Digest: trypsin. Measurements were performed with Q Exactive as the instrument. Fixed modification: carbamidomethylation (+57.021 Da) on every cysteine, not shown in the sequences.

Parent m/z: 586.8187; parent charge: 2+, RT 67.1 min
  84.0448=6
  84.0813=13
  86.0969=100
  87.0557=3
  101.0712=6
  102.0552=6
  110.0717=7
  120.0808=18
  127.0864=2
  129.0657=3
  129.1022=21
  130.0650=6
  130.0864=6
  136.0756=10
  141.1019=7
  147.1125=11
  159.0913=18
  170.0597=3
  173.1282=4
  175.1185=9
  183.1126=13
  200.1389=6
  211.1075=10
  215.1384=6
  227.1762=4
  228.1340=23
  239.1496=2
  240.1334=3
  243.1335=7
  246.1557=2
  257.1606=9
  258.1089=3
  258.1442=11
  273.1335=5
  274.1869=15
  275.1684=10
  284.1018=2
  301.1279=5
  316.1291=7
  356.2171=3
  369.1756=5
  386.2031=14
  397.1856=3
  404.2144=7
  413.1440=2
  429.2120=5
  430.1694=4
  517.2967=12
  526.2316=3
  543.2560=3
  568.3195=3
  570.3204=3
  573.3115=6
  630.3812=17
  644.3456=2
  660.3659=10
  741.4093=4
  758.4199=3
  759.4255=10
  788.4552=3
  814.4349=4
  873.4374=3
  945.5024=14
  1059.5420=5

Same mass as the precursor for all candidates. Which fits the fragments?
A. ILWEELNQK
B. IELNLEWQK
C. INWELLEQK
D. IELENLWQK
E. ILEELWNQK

INWELLEQK, choice C. Matched b and y fragment ions: 4 for A, 5 for B, 10 for C, 5 for D and 5 for E.

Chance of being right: 99%
Assigned peaks: 147.1125 -> y1 | 275.1684 -> y2 | 404.2144 -> y3 | 517.2967 -> y4 | 630.3812 -> y5 | 759.4255 -> y6 | 945.5024 -> y7 | 1059.5420 -> y8 | 228.1340 -> b2 | 543.2560 -> b4 | 129.1022 -> y1-H2O | 130.0864 -> y1-NH3 | 257.1606 -> y2-H2O | 258.1442 -> y2-NH3 | 386.2031 -> y3-H2O | 741.4093 -> y6-H2O | 211.1075 -> b2-NH3 | 397.1856 -> b3-NH3 | 526.2316 -> b4-NH3 | 200.1389 -> a2 | 215.1384 -> int(EL-CO) | 227.1762 -> int(LL) | 243.1335 -> int(EL) | 258.1089 -> int(EQ) | 273.1335 -> int(NW-CO) | 301.1279 -> int(NW) | 316.1291 -> int(WE) | 356.2171 -> int(ELL) | 429.2120 -> int(WEL) | 430.1694 -> int(NWE) | 84.0448 -> immonium E-H2O | 84.0813 -> immonium K-NH3 | 86.0969 -> immonium L/I | 87.0557 -> immonium N | 101.0712 -> immonium Q | 102.0552 -> immonium E | 159.0913 -> immonium W